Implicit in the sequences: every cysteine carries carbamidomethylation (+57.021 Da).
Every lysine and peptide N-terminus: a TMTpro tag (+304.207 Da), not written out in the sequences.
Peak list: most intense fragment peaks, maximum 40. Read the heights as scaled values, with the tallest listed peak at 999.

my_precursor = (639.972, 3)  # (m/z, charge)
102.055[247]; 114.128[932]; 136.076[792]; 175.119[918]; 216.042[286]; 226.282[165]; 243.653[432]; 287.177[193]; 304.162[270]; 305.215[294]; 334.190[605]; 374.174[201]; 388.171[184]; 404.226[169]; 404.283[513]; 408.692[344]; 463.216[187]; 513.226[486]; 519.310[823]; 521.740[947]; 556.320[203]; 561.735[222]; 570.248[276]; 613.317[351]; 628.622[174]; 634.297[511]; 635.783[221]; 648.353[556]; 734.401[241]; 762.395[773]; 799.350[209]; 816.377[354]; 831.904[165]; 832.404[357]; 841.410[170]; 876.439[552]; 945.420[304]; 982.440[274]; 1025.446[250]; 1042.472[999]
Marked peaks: 175.12 -> y1 +R, 304.16 -> y2 +E, 287.18 -> y4++ +LR, 816.38 -> y5 +Y(ph), 408.69 -> y5++, 945.42 -> y6 +E, 1042.47 -> y7 +P, 521.74 -> y7++, 635.78 -> y9++ +NN, 404.28 -> b1 +V, 519.31 -> b2 +D, 648.35 -> b3 +E, 762.40 -> b4 +N, 876.44 -> b5 +N, 556.32 -> y4-NH3, 799.35 -> y5-NH3, 1025.45 -> y7-NH3, 513.23 -> y7-NH3++, 570.25 -> y8-NH3++, 734.40 -> a4, 634.30 -> parent-NH3+++, 102.06 -> immonium E, 136.08 -> immonium Y, 216.04 -> immonium Y(ph), 305.22 -> intact tag
Candidate sequences:
1. VDENNPEY(ph)LRER, 99%
Modifications: phosphorylation on Y8
Chemical formula: C72[13C]7H126N21[15N]2O30P
Explained intensity: 72%
Cleavages seen: 10 of 11
Measured neutral mass: 1916.894 Da

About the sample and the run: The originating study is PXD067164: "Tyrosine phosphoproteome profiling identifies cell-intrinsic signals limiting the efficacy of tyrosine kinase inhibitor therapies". The sample comes from Homo sapiens. Urea lysis, reduction/alkylation, trypsin digestion, C18 desalting, TMTpro labelling and pooling, anti-phosphotyrosine (4G10, PT-66) immunoprecipitation plus Fe-NTA enrichment; 140-min C18 nanoLC gradient, DDA on Orbitrap Exploris 480. Recorded for this sample: material: cultured cancer cells; medium: RPMI-1640 with 10% FBS; extract: phosphotyrosine peptide immunoprecipitation then Fe-NTA enrichment. enzyme=trypsin. Spectra were recorded on Orbitrap Exploris 480 using HCD fragmentation.